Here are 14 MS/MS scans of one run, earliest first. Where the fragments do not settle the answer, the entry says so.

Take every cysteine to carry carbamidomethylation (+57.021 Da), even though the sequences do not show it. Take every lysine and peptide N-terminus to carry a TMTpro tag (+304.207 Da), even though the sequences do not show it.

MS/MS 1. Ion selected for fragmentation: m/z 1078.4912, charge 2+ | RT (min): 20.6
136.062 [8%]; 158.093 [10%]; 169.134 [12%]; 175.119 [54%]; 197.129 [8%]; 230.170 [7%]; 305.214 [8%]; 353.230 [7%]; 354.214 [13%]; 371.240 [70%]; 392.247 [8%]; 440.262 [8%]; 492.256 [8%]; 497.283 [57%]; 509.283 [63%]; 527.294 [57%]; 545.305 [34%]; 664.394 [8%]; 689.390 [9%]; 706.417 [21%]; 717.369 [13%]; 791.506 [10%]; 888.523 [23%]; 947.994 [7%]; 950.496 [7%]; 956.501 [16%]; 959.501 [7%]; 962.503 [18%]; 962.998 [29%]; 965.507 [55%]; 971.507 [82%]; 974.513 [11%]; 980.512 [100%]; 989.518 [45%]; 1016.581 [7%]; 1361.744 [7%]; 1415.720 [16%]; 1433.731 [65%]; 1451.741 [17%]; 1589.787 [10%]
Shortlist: {"SSARLS(+79.97)QSSQDSS(+79.97)PVR": "65%", "SSARLSQSS(+79.97)QDSS(+79.97)PVR": "15%", "SSARLSQS(+79.97)SQDSS(+79.97)PVR": "15%"}
The site of the modification is ambiguous.
Protein: Histone acetyltransferase KAT7 (Kat7, Q5SVQ0)
Assigned peaks for the leading candidate: 175.12 = y_1; 371.24 = y_3; 392.25 = b_1; 706.42 = b_4; 158.09 = y_1-NH3; 353.23 = y_3-H2O; 354.21 = y_3-NH3; 440.26 = y_4-H3PO4; 527.29 = y_5-H3PO4; 689.39 = b_4-NH3; 888.52 = b_6-H3PO4; 1016.58 = b_7-H3PO4; 1433.73 = b_11-H3PO4; 717.37 = b_11-H3PO4++; 305.21 = intact tag

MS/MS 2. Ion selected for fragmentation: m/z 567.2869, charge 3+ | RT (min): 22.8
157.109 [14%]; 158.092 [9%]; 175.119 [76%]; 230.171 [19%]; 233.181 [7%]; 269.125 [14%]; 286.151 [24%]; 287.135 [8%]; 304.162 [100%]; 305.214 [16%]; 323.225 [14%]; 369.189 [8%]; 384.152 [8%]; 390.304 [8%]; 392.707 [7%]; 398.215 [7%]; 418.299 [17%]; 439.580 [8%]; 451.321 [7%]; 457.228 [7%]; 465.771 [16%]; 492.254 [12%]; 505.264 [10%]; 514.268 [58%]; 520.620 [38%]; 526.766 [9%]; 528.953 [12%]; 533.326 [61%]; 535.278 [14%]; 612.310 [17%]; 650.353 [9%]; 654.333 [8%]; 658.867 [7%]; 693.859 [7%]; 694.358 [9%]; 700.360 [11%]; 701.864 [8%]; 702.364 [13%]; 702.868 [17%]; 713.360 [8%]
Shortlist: {"IDGTRT(+79.97)PRDER": "80%", "IDGT(+79.97)RTPRDER": "15%"}
The site of the modification is ambiguous.
Protein: Upstream stimulatory factor 2 (Usf2, Q64705)
Assigned peaks for the leading candidate: 175.12 = y_1; 304.16 = y_2; 418.30 = b_1; 533.33 = b_2; 157.11 = y_1-H2O; 158.09 = y_1-NH3; 286.15 = y_2-H2O; 287.14 = y_2-NH3; 654.33 = y_5-H2O; 535.28 = y_9-H3PO4++; 465.77 = b_6-H3PO4++; 390.30 = a_1; 369.19 = int(PRD); 305.21 = intact tag

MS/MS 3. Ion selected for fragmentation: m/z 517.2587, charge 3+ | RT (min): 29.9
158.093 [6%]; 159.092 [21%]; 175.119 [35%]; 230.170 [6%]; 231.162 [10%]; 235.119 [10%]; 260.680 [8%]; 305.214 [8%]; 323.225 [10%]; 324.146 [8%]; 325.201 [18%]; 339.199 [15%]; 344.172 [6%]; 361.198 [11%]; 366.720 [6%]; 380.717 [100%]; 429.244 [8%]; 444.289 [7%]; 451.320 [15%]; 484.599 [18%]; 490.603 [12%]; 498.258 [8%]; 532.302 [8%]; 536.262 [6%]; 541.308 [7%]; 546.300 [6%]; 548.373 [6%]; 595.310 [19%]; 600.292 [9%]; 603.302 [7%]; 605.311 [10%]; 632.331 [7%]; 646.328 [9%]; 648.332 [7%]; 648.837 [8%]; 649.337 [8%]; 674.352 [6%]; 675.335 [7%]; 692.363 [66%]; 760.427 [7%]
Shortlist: {"RSET(+79.97)PPHWR": "99%"}
Protein: Peptidyl-prolyl cis-trans isomerase G (Ppig, A2AR02)
Assigned peaks: 175.12 = y_1; 361.20 = y_2; 498.26 = y_3; 595.31 = y_4; 692.36 = y_5; 231.16 = b_1++; 339.20 = b_3++; 158.09 = y_1-NH3; 344.17 = y_2-NH3; 675.34 = y_5-NH3; 760.43 = b_4-H3PO4; 380.72 = b_4-H3PO4++; 429.24 = b_5-H3PO4++; 546.30 = b_7-H3PO4++; 484.60 = precursor-H3PO4+++; 235.12 = int(PH); 324.15 = int(HW); 159.09 = W immonium; 305.21 = intact tag

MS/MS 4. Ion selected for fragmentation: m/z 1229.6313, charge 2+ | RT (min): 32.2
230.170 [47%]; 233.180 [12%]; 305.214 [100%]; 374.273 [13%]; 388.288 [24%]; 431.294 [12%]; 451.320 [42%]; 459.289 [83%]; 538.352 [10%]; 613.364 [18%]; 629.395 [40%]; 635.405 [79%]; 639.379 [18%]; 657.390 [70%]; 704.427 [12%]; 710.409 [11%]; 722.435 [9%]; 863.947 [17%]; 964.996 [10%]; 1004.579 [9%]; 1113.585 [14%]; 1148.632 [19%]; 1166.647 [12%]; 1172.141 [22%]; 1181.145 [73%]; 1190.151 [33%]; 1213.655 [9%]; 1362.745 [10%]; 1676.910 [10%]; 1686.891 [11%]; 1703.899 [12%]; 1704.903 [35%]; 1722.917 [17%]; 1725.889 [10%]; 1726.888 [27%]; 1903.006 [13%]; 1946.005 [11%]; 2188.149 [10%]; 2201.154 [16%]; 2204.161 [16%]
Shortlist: {"PGPTPSGTNVGSS(+79.97)GRSPSK": "45%", "PGPTPSGTNVGSSGRS(+79.97)PSK": "35%", "PGPTPS(+79.97)GTNVGSSGRSPSK": "5%", "PGPTPSGTNVGS(+79.97)SGRSPSK": "5%"}
The site of the modification is ambiguous.
Protein: Protein transport protein Sec61 subunit beta (Sec61b, Q9CQS8)
Assigned peaks for the leading candidate: 451.32 = y_1; 538.35 = y_2; 635.41 = y_3; 722.44 = y_4; 459.29 = b_2; 657.39 = b_4; 1113.59 = b_9; 704.43 = y_4-H2O; 1004.58 = y_7-H3PO4; 1148.63 = y_9-H3PO4; 1703.90 = y_15-H3PO4; 639.38 = b_4-H2O; 1725.89 = b_16-H3PO4; 374.27 = a_1; 431.29 = a_2; 629.40 = a_4; 305.21 = intact tag

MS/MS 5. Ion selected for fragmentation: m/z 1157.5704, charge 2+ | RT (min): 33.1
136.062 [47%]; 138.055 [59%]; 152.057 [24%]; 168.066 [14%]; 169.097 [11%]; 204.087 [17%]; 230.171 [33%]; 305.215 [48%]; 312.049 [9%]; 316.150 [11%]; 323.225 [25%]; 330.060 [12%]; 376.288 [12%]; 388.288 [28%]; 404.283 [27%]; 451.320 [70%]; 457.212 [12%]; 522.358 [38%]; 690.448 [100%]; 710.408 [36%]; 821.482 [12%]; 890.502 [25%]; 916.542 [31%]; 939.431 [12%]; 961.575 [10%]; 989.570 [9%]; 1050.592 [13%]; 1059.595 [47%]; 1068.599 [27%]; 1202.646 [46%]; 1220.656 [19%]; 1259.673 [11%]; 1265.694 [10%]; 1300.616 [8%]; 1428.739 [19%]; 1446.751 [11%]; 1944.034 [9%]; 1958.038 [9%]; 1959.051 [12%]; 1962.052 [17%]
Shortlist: {"VSSSRS(+79.97)VSGS(+79.97)PEPAAK": "45%", "VSSSRSVS(+79.97)GS(+79.97)PEPAAK": "25%", "VSSSRS(+79.97)VS(+79.97)GSPEPAAK": "15%"}
The site of the modification is ambiguous.
Protein: Serine/arginine repetitive matrix protein 1 (Srrm1, Q52KI8)
Assigned peaks for the leading candidate: 451.32 = y_1; 522.36 = y_2; 690.45 = y_4; 916.54 = y_6; 404.28 = b_1; 821.48 = b_5; 890.50 = b_6-H3PO4; 989.57 = b_7-H3PO4; 1300.62 = b_10-H3PO4; 376.29 = a_1; 305.22 = intact tag

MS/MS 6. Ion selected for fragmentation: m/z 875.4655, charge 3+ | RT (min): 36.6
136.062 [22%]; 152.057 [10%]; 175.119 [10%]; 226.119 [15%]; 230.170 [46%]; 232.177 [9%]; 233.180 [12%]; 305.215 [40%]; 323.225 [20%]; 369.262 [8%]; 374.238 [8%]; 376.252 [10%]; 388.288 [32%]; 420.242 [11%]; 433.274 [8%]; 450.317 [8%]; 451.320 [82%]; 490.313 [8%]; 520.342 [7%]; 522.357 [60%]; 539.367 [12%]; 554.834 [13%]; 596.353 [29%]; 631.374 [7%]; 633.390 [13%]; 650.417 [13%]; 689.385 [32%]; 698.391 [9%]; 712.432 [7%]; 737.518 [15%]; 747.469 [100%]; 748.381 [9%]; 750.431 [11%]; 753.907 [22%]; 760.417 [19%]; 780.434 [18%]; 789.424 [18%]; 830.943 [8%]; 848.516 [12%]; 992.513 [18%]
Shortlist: {"KQNET(+79.97)ADEATTPQAK": "99%"}
Protein: Nucleolar and coiled-body phosphoprotein 1 (Nolc1, E9Q5C9)
Assigned peaks: 451.32 = y_1; 522.36 = y_2; 650.42 = y_3; 747.47 = y_4; 374.24 = y_4++; 848.52 = y_5; 737.52 = b_1; 369.26 = b_1++; 490.31 = b_3++; 554.83 = b_4++; 633.39 = y_3-NH3; 596.35 = b_5-H3PO4++; 689.39 = b_7-H3PO4++; 753.91 = b_8-H3PO4++; 789.42 = b_9-H3PO4++; 226.12 = int(PQ); 305.22 = intact tag

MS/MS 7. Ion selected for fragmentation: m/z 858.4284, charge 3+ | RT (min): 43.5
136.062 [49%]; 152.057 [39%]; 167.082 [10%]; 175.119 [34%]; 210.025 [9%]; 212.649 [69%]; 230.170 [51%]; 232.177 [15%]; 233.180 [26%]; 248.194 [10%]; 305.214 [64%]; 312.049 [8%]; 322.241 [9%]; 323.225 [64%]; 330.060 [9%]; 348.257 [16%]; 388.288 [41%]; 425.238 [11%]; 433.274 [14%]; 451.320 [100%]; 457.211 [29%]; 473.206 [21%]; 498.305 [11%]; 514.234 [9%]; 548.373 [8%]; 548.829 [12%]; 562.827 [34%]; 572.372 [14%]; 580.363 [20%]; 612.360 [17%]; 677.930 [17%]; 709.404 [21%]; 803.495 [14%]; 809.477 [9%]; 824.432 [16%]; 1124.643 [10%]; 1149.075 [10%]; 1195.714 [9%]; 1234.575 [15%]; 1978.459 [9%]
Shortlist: {"KEEEVTS(+79.97)EEDEEK": "55%", "KEEEVT(+79.97)SEEDEEK": "45%"}
The site of the modification is ambiguous.
Protein: DNA-directed RNA polymerase III subunit RPC7-like (Polr3gl, Q8R0C0)
Assigned peaks for the leading candidate: 451.32 = y_1; 580.36 = y_2; 709.40 = y_3; 824.43 = y_4; 498.31 = b_3++; 1124.64 = b_4; 562.83 = b_4++; 612.36 = b_5++; 305.21 = intact tag

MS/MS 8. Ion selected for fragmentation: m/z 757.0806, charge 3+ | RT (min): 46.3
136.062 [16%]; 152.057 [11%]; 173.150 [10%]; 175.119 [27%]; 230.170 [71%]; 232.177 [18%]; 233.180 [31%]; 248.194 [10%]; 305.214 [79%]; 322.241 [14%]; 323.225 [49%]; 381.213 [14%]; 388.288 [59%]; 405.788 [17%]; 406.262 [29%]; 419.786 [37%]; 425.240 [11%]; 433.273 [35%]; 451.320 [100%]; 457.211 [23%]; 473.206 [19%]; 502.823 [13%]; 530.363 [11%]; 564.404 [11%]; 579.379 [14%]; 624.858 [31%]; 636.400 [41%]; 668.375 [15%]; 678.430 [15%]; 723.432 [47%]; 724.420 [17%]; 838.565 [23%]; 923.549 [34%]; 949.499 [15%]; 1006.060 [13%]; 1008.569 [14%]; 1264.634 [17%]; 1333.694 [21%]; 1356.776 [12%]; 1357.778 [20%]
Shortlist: {"TKPS(+79.97)EDSLSGQK": "99%"}
Protein: FMR1 autosomal homolog 2 (Fxr2, A0A991EKZ2)
Assigned peaks: 451.32 = y_1; 579.38 = y_2; 636.40 = y_3; 723.43 = y_4; 923.55 = y_6; 406.26 = b_1; 838.57 = b_2; 419.79 = b_2++; 1333.69 = y_10-H3PO4; 502.82 = b_4-H3PO4++; 624.86 = b_6-H3PO4++; 668.38 = b_7-H3PO4++; 724.42 = precursor-H3PO4+++; 305.21 = intact tag

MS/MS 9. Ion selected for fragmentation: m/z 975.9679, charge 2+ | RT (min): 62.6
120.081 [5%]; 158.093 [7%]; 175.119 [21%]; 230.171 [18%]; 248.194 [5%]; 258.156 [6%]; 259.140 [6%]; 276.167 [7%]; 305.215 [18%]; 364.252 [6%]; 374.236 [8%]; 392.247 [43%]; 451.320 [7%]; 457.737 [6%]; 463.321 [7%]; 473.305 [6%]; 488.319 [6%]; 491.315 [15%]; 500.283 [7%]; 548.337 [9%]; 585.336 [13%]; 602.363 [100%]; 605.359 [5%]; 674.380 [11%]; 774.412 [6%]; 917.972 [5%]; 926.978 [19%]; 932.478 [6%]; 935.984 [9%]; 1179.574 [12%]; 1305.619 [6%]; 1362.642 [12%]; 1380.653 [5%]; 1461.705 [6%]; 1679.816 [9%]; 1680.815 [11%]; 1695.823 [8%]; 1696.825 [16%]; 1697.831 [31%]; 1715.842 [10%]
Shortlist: {"SVGGS(+79.97)GGGSFGDNLVTR": "98%"}
Assigned peaks: 175.12 = y_1; 276.17 = y_2; 488.32 = y_4; 602.36 = y_5; 774.41 = y_7; 1179.57 = y_12; 392.25 = b_1; 491.32 = b_2; 548.34 = b_3; 605.36 = b_4; 158.09 = y_1-NH3; 258.16 = y_2-H2O; 259.14 = y_2-NH3; 585.34 = y_5-NH3; 1305.62 = y_14-H3PO4; 1362.64 = y_15-H3PO4; 1461.71 = y_16-H3PO4; 473.31 = b_2-H2O; 674.38 = b_5-H3PO4; 932.48 = b_9-H3PO4; 364.25 = a_1; 463.32 = a_2; 926.98 = precursor-H3PO4++; 120.08 = F immonium; 305.22 = intact tag

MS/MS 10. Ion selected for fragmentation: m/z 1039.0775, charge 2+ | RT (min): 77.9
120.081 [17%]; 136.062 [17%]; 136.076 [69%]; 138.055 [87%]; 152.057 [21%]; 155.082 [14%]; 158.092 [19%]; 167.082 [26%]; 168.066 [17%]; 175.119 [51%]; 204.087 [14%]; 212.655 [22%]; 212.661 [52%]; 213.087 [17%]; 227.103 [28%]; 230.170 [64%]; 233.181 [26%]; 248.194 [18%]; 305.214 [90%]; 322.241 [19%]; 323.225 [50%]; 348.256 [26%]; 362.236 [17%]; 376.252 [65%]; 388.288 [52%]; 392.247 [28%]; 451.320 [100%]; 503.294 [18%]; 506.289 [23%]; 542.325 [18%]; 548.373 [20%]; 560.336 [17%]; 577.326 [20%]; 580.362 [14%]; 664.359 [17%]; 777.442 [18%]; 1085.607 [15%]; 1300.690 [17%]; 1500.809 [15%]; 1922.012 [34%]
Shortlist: {"SNASLTNNQNLIQSLR": "90%"}
Protein: Nucleoprotein TPR (Tpr, F6ZDS4)
Assigned peaks: 175.12 = y_1; 503.29 = y_4; 1085.61 = y_9; 1300.69 = y_11; 1500.81 = y_13; 392.25 = b_1; 506.29 = b_2; 577.33 = b_3; 664.36 = b_4; 777.44 = b_5; 158.09 = y_1-NH3; 305.21 = intact tag

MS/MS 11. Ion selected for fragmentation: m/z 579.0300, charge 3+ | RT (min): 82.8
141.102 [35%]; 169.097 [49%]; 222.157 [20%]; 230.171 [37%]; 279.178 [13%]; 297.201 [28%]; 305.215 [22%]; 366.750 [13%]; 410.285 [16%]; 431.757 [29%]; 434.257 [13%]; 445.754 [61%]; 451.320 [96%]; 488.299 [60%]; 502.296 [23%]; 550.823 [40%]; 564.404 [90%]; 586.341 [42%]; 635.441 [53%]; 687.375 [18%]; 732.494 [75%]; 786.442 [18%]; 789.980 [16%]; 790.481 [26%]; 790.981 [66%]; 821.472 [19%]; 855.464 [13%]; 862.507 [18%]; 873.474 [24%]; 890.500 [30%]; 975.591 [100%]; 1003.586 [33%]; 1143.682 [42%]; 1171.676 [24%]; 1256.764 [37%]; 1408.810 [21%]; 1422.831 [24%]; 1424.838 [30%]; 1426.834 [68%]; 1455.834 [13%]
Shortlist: {"ERGGVSLPALK": "99%"}
Assigned peaks: 451.32 = y_1; 564.40 = y_2; 635.44 = y_3; 732.49 = y_4; 366.75 = y_4++; 434.26 = b_1; 890.50 = b_6; 445.75 = b_6++; 1003.59 = b_7; 502.30 = b_7++; 550.82 = b_8++; 1171.68 = b_9; 586.34 = b_9++; 687.38 = b_4-NH3; 786.44 = b_5-NH3; 873.47 = b_6-NH3; 862.51 = a_6; 975.59 = a_7; 1143.68 = a_9; 141.10 = int(PA-CO); 169.10 = int(PA); 305.22 = intact tag

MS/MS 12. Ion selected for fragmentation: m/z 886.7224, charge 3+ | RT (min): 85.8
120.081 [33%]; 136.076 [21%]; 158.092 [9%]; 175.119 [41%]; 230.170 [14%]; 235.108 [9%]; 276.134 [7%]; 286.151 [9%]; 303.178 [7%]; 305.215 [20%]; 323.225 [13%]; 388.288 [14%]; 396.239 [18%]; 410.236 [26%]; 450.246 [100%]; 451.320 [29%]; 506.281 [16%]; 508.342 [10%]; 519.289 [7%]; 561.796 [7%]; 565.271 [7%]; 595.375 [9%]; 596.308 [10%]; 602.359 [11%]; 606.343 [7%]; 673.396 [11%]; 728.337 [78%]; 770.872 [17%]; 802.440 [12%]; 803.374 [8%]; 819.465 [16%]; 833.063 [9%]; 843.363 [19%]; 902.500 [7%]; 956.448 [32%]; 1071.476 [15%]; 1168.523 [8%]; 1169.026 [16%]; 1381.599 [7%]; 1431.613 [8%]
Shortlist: {"RSAAEM(+15.99)YGS(+79.97)SFDLDYDFQR": "50%", "RSAAEM(+15.99)YGSS(+79.97)FDLDYDFQR": "45%"}
The site of the modification is ambiguous.
Protein: Isoform C1 of Heterogeneous nuclear ribonucleoproteins C1/C2 (Hnrnpc, Q9Z204-2)
Assigned peaks for the leading candidate: 175.12 = y_1; 303.18 = y_2; 450.25 = y_3; 565.27 = y_4; 728.34 = y_5; 843.36 = y_6; 956.45 = y_7; 1071.48 = y_8; 819.47 = b_5; 410.24 = b_5++; 158.09 = y_1-NH3; 286.15 = y_2-NH3; 1431.61 = y_12-H3PO4; 602.36 = b_3-NH3; 673.40 = b_4-NH3; 802.44 = b_5-NH3; 902.50 = b_6-CH4SO; 235.11 = int(SF); 276.13 = int(FQ); 120.08 = F immonium; 136.08 = Y immonium; 305.22 = intact tag

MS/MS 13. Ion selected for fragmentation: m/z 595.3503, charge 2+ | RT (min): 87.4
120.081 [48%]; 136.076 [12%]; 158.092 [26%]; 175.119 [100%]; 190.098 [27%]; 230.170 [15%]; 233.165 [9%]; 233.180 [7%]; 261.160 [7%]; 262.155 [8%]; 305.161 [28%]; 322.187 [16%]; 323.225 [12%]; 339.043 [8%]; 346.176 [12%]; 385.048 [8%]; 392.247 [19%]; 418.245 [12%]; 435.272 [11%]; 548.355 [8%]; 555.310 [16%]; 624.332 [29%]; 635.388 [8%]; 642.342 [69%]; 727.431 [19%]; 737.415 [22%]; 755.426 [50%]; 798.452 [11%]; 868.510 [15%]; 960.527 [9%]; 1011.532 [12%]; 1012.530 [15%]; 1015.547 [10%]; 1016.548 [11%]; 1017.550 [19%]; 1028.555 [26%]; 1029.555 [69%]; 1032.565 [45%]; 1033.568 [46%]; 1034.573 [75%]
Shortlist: {"SYSLLFR": "99%"}
Protein: Polycomb protein Suz12 (Suz12, Q80U70)
Assigned peaks: 175.12 = y_1; 322.19 = y_2; 435.27 = y_3; 548.36 = y_4; 635.39 = y_5; 798.45 = y_6; 392.25 = b_1; 555.31 = b_2; 642.34 = b_3; 755.43 = b_4; 868.51 = b_5; 158.09 = y_1-NH3; 305.16 = y_2-NH3; 418.25 = y_3-NH3; 624.33 = b_3-H2O; 737.42 = b_4-H2O; 727.43 = a_4; 233.17 = int(LF-CO); 261.16 = int(LF); 120.08 = F immonium; 136.08 = Y immonium

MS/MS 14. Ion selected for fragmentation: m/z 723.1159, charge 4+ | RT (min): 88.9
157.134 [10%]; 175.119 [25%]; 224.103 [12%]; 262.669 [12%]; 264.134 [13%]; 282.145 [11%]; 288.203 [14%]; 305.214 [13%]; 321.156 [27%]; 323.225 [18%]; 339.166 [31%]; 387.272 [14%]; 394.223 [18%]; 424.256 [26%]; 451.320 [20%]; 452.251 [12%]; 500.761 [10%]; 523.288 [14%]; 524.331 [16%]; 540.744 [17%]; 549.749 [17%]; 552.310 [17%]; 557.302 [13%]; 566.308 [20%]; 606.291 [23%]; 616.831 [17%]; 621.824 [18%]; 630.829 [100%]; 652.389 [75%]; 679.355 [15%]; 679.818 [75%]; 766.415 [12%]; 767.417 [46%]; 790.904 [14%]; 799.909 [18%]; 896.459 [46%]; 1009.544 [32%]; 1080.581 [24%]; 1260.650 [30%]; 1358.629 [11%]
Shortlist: {"RQES(+79.97)GSSLEPPSGLALEDGAHVLR": "80%", "RQESGSS(+79.97)LEPPSGLALEDGAHVLR": "10%", "RQESGS(+79.97)SLEPPSGLALEDGAHVLR": "10%"}
The site of the modification is ambiguous.
Protein: Trafficking protein particle complex subunit 10 (Trappc10, Q3TLI0)
Assigned peaks for the leading candidate: 175.12 = y_1; 288.20 = y_2; 387.27 = y_3; 524.33 = y_4; 262.67 = y_4++; 652.39 = y_6; 767.42 = y_7; 896.46 = y_8; 1009.54 = y_9; 1080.58 = y_10; 766.42 = y_15++; 1358.63 = b_9; 679.82 = b_9++; 394.22 = b_4-H3PO4++; 549.75 = b_7-H2O++; 566.31 = b_8-H3PO4++; 606.29 = b_8-H2O++; 1260.65 = b_9-H3PO4; 630.83 = b_9-H3PO4++; 679.36 = b_10-H3PO4++; 799.91 = b_13-H3PO4++; 264.13 = int(PPS-H2O); 282.15 = int(PPS); 339.17 = int(PPSG); 452.25 = int(PPSGL); 523.29 = int(PPSGLA); 305.21 = intact tag

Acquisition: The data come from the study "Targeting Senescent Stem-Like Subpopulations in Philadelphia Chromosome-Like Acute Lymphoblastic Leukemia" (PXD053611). organism=Mus musculus. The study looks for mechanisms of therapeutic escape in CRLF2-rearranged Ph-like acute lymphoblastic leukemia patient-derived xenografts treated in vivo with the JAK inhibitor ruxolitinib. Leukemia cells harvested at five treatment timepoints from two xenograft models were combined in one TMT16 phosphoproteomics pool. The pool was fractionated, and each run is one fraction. Cells were lysed, digested, desalted and labelled with TMT16, then pooled. The pool was separated by high-pH HPLC into 40 fractions concatenated to 20. Phosphopeptides were enriched with TiO2 and analysed on a Q Exactive HF. Recorded for this sample: run type: fraction series; material: leukemia cells from xenograft; health: CRLF2-rearranged Ph-like B-cell acute lymphoblastic leukemia; treatment: ruxolitinib in vivo; extract: TiO2 phosphopeptide enrichment; mixed channels: ruxolitinib 0, 3, 7, 28, 56 days in two xenograft models; fraction: 18. Digestion enzyme: trypsin. The instrument in this experiment was Q Exactive HF; ions were fragmented by HCD.